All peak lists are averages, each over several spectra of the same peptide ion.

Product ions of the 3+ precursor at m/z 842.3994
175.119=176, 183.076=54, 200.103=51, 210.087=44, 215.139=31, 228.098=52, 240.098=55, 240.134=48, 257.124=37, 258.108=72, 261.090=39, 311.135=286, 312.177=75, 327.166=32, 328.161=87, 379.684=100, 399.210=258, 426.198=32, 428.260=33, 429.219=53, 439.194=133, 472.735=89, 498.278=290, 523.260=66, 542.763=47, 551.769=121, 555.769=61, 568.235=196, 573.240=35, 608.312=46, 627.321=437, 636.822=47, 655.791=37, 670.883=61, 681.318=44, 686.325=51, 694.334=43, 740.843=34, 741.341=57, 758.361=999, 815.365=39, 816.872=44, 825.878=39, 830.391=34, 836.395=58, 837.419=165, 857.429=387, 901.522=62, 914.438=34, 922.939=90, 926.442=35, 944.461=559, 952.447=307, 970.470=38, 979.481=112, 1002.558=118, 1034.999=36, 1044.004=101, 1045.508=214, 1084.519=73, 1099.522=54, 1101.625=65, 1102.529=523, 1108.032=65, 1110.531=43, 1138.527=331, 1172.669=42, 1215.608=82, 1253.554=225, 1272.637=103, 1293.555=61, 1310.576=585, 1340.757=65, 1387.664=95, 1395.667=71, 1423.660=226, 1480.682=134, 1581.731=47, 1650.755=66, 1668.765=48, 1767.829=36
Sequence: Q[Gln->pyro-Glu]AQQELRDWN[Deamidated]GLGTSVMEVSHR - 99%
PTMs: cyclisation to pyroglutamate on Q1 and deamidation on N10; Intensity explained: 91%; Cleavages seen: 20 of 21; Protein's organism: Escherichia coli
Labelled peaks: 175.12: y1, 183.08: b2, 200.10: internal AQ, 240.10: internal QE-H2O, 257.12: internal QQ, 258.11: internal QE, 261.09: internal ME, 311.14: b3, 312.18: y2, 328.16: internal AQQ, 379.68: y6++, 399.21: y3, 429.22: y7++, 439.19: b4, 472.74: y8++, 498.28: y4, 523.26: y9++, 542.76: y10-H2O++, 551.77: y10++, 568.24: b5, 573.24: internal RDWN[Deamidated], 608.31: y11++, 627.32: y5, 636.82: y12++, 655.79: b11++, 681.32: b6, 694.33: y13++, 740.84: b13++, 741.34: y6-NH3, 758.36: y6, 825.88: b15-H2O++, 836.40: parent-H2O+++, 837.42: b7, 857.43: y7, 922.94: y16++, 926.44: y8-H2O, 944.46: y8, 952.45: b8, 970.47: y17-H2O++, 979.48: y17++, 1035.00: y18-H2O++, 1044.00: y18++, 1045.51: y9, 1084.52: y10-H2O, 1099.52: y19-NH3++, 1102.53: y10, 1108.03: y19++, 1110.53: a9, 1138.53: b9, 1215.61: y11, 1253.55: b10, 1272.64: y12, 1293.56: b11-NH3, 1310.58: b11, 1387.66: y13, 1395.67: a12, 1423.66: b12, 1480.68: b13, 1581.73: b14, 1650.76: b15-H2O, 1668.77: b15, 1767.83: b16

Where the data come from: Biological source: Escherichia coli. The method of fragmentation was HCD.